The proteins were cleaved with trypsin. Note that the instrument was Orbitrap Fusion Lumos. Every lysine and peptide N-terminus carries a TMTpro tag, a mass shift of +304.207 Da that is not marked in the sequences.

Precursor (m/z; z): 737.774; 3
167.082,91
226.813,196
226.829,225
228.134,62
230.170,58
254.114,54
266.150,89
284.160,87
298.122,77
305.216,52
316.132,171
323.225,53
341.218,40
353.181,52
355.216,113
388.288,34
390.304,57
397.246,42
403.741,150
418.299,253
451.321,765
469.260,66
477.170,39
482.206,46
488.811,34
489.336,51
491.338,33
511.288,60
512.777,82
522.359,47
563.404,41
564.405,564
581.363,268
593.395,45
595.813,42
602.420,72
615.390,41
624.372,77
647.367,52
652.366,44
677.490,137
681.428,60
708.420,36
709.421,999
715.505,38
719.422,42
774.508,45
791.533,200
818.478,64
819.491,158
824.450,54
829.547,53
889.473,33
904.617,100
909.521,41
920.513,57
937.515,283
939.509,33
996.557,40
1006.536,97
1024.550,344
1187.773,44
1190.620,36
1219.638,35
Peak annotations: {"451.321": "y1", "564.405": "y2", "677.490": "y3", "791.533": "y4", "904.617": "y5", "1187.773": "y8", "418.299": "b1", "581.363": "b2", "709.421": "b3", "937.515": "b5", "1024.550": "b6", "774.508": "y4-17", "1006.536": "b6-18", "1190.620": "b8-18", "390.304": "a1", "681.428": "a3", "909.521": "a5", "996.557": "a6", "228.134": "int(LN)", "266.150": "int(PSV-18)", "284.160": "int(PSV)", "298.122": "int(PMS-18)", "316.132": "int(PMS)", "341.218": "int(LNL)", "397.246": "int(PSVL)", "511.288": "int(PSVLN)", "624.372": "int(PSVLNL)", "305.216": "intact tag"}
Top hit: LYQPMSPSVLNLIK (very high, 99%)
Mods: only the fixed ones | Chemical formula: C90[13C]14H173N19[15N]4O26S | Bonds covered: 10 of 13 | Precursor neutral mass: 2210.300 Da | Termini: one end was not made by the enzyme | Residues whose order the peaks leave open: P4-M5, P7-V9